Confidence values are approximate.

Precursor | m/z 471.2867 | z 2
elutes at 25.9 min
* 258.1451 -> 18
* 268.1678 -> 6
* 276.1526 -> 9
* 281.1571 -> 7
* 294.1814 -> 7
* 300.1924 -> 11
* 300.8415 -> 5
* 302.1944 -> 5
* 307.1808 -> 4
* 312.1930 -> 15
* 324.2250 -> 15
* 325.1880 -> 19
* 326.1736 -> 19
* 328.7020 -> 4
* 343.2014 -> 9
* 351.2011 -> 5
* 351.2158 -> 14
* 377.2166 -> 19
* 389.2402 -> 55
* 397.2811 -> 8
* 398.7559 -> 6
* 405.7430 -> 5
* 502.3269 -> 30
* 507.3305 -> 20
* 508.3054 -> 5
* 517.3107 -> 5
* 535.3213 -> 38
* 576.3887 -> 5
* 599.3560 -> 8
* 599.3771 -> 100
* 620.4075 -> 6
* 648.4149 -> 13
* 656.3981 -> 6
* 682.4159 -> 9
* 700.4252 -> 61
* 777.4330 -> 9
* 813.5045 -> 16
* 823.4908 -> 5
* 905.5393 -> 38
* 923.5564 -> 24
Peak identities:
* 276.1526 = y(2) +EK
* 389.2402 = y(3) +I
* 502.3269 = y(4) +I
* 599.3771 = y(5) +P
* 300.1924 = y(5)^2+
* 700.4252 = y(6) +T
* 813.5045 = y(7) +L
* 343.2014 = b(3) +QLT
* 258.1451 = y(2)-H2O
* 682.4159 = y(6)-H2O
* 325.1880 = b(3)-H2O
* 326.1736 = b(3)-NH3
* 535.3213 = b(5)-H2O
* 648.4149 = b(6)-H2O
* 294.1814 = internal LTP-H2O
* 312.1930 = internal LTP
Best hit: QLTPIIEK 99%
Modifications: none
Molecular formula: C43H76N10O13
Precursor error: -0.5 ppm
Intensity explained: 65%
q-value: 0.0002
Protein match: Thioredoxin (trx-2, Q579B4)
Residues: 78-85
Organism: Brucella abortus
Neutral mass: 940.559 Da
Order not shown by the fragments: E7-K8

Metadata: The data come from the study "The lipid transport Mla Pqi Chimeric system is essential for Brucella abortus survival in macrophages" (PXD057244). The specimen is from Brucella abortus. Sample conditions: material: cell lysate; extract: Strep-tag affinity pull-down of MpcA (MagStrep XT beads). Enzyme used for proteolysis: trypsin. Data were collected on timsTOF Pro.